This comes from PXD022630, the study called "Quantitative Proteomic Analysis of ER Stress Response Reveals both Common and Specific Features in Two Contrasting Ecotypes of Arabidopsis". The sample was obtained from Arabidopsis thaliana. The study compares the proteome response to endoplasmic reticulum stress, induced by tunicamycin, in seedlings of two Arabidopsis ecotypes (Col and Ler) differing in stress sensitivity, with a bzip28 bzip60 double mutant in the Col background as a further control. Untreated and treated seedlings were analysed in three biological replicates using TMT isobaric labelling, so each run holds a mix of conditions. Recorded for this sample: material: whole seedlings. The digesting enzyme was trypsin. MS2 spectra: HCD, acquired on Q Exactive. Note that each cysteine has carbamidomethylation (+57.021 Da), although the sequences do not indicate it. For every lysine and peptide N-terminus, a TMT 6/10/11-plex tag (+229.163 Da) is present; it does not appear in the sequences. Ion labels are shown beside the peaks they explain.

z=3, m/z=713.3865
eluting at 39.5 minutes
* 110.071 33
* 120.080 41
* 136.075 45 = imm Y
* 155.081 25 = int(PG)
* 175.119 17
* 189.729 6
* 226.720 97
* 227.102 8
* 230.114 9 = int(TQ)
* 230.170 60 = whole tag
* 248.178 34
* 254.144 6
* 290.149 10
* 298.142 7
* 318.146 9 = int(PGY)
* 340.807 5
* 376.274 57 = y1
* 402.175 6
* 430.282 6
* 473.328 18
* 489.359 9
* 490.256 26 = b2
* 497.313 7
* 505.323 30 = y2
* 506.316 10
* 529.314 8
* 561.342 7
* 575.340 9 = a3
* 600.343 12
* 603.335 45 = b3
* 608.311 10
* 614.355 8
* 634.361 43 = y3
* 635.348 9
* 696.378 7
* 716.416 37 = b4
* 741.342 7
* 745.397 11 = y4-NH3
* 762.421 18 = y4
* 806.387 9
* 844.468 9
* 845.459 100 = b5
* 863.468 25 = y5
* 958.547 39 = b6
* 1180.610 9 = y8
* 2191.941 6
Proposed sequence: MELIELPGYTQEEK [high, 99%]
Mods: only the fixed ones; Molecular formula: C90[13C]8H158N18[15N]2O30S; Calculated mass: 2137.1383 Da; Mass error: -0.3 ppm; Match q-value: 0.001; Neutral mass: 2137.138 Da